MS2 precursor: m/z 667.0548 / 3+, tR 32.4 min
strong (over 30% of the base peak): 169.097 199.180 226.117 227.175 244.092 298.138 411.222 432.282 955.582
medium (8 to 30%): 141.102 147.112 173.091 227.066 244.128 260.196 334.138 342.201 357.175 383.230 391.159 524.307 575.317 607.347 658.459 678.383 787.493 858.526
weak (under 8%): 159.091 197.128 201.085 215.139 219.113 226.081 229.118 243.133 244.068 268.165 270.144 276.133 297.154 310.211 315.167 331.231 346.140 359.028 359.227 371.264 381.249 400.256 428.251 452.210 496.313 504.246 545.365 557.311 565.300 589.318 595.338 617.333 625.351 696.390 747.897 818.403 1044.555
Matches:
* LLDQFADKIPAELLTALK, firm
Mods: none; Formula: C93H155N21O27; Theoretical neutral mass: 1998.1401 Da; Mass error: +1.2 ppm; Cleavages seen: 12 of 17; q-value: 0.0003
Peaks accounted for:
m/z 147.112: y(1)
m/z 199.180: a(2)
m/z 227.175: b(2)
m/z 260.196: y(2)
m/z 298.138: int PAE
m/z 315.167: int ADK
m/z 331.231: y(3)
m/z 334.138: int FAD
m/z 342.201: b(3)
m/z 357.175: int LDQ
m/z 391.159: int DQF
m/z 411.222: int IPAE
m/z 428.251: int ADKI
m/z 432.282: y(4)
m/z 504.246: int LDQF
m/z 524.307: int PAELL
m/z 545.365: y(5)
m/z 617.333: b(5)
m/z 625.351: int PAELLT
m/z 658.459: y(6)
m/z 787.493: y(7)
m/z 858.526: y(8)
m/z 955.582: y(9)
m/z 1044.555: b(9)

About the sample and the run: Proteolysis was carried out with trypsin. Peptide fragmentation: HCD.